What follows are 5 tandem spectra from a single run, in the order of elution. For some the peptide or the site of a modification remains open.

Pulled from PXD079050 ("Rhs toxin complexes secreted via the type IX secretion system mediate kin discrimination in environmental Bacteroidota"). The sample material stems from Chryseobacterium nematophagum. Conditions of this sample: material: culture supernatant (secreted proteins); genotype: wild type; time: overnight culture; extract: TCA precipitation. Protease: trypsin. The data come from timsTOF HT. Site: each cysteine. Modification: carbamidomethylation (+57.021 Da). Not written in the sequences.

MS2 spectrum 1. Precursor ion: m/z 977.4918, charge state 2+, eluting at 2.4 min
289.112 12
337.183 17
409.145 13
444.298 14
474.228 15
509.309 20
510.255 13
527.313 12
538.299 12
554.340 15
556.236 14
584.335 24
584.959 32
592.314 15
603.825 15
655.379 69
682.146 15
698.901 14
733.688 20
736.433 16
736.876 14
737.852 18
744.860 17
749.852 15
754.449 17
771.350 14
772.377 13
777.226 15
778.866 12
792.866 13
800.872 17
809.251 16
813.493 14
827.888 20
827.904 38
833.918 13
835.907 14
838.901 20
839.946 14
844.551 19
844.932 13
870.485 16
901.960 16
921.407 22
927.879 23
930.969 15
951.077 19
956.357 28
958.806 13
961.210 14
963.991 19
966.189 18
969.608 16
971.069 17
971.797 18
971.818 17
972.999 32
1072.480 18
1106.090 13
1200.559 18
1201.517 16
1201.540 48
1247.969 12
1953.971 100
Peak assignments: 1072.480 y9, 1200.559 y11 +GA, 749.852 y15++, 827.904 y17++ +VG, 527.313 b6, 584.335 b7 +G, 655.379 b8 +A, 754.449 b9 +V, 509.309 b6-H2O, 736.433 b9-H2O, 1953.971 p
Candidate: VTVVGAGAVGASCAEYIAMK
Conf.: 90%
Could also be: none
Precursor mass error: -0.5 ppm

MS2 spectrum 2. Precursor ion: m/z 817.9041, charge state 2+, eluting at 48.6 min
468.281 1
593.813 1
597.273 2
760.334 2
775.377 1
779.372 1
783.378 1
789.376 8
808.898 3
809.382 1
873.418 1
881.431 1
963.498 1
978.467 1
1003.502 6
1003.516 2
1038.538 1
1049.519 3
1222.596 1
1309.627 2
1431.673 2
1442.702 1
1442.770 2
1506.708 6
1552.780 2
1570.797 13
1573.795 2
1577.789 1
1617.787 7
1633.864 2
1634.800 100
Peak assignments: 597.273 y5, 760.334 y6 +Y, 873.418 y7 +I, 1506.708 y12, 468.281 b4, 1038.538 b8, 1431.673 b11 +FMD, 1442.702 y12-CH4SO, 808.898 p-H2O++, 809.382 p-NH3++, 1634.800 p
Candidate: KPIEFM(ox)IYFMDGK
Conf.: 90%
Could also be: none
Precursor mass error: +3.2 ppm

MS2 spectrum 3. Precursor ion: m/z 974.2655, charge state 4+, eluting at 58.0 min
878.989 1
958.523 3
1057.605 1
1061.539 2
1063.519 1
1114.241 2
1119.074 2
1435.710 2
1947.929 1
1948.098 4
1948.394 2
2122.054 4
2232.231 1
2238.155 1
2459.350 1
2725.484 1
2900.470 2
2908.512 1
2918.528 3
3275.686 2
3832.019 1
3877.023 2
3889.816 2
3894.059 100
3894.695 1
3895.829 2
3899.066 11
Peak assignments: 958.523 y8, 1057.605 y9 +V, 2232.231 y20, 2459.350 y22 +NL, 1435.710 b13, 2122.054 b19-NH3, 1061.539 b19-NH3++, 2918.528 b27-H2O, 3275.686 b30-H2O, 3894.059 p
Candidate: AIELKPDM(ox)ANAHQNLVYTIIGDDAKVVDEINALRK
Conf.: 60%
Could also be: none

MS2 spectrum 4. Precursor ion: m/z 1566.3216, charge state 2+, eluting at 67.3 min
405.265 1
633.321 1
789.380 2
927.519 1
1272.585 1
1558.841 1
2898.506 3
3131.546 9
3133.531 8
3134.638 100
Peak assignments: 633.321 y6, 789.380 b7, 927.519 y9-NH3
Candidate: AYPNPFVDEVTISDIANVNKVLVNDISGK
Conf.: 60%
Could also be: none

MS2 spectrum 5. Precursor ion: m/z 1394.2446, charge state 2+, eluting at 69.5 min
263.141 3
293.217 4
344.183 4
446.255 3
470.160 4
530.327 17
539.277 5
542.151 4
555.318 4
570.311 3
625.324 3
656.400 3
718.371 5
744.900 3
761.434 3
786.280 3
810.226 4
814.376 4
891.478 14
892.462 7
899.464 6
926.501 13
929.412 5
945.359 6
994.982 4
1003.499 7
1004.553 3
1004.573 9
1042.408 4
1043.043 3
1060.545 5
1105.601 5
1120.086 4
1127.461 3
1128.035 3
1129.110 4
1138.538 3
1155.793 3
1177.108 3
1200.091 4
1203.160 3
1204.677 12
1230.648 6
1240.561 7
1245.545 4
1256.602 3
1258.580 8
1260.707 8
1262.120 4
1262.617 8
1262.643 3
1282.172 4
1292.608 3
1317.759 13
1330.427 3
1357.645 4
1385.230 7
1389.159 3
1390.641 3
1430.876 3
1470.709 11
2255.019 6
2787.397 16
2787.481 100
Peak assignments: 530.327 y4, 891.478 y7 +MMV, 1004.573 y8 +L, 1204.677 y10 +SL, 1317.759 y11 +L, 570.311 b5, 814.376 b7 +DE, 929.412 b8 +D, 1258.580 b11 +ESL, 1357.645 b12 +V, 1470.709 b13 +I, 1127.461 b10-H2O, 1240.561 b11-H2O, 1385.230 p-H2O++, 2787.481 p
Candidate: IIDIDDEDESLVILSLLMMVLLER
Conf.: 90%
Could also be: none
Precursor mass error: +1.8 ppm